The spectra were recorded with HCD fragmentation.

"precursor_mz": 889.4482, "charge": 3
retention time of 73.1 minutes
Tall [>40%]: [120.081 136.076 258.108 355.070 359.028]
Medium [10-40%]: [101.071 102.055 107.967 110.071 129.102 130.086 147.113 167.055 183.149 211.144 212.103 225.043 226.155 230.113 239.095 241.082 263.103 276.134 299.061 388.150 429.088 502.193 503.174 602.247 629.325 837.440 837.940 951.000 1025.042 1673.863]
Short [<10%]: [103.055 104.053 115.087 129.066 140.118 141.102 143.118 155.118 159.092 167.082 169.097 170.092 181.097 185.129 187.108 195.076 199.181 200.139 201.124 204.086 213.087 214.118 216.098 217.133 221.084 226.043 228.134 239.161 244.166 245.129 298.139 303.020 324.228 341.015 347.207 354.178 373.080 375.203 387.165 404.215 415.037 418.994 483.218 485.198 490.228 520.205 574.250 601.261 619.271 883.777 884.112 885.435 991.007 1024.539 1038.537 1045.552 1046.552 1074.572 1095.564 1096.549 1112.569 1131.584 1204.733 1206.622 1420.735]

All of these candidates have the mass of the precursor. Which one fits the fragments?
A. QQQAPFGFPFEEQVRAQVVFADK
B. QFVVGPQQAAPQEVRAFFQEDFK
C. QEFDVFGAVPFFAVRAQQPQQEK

C, i.e. QEFDVFGAVPFFAVRAQQPQQEK.

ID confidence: near certain
Peak assignments:
120.081 imm. F
258.108 b2
129.102 y1-H2O
101.071 a1
629.325 y5
503.174 b4-NH3
230.113 a2
1025.042 y18++ isotope
276.134 int(FGA)
502.193 b4-H2O
1673.863 y14
147.113 y1
951.000 y17++
837.940 y14++ isotope
241.082 b2-NH3
602.247 b5-NH3
130.086 y1-NH3
102.055 imm. E
388.150 b3-NH3
837.440 y14++
1024.539 y18++
228.134 int(GAV)
884.112 precursor-NH3+++ isotope
520.205 b4
619.271 b5
601.261 b5-H2O
354.178 int(QQP)
387.165 b3-H2O
883.777 precursor-NH3+++
483.218 int(PQQE)
1112.569 y9
375.203 int(VFGA)
1131.584 y20++
404.215 y3
885.435 y7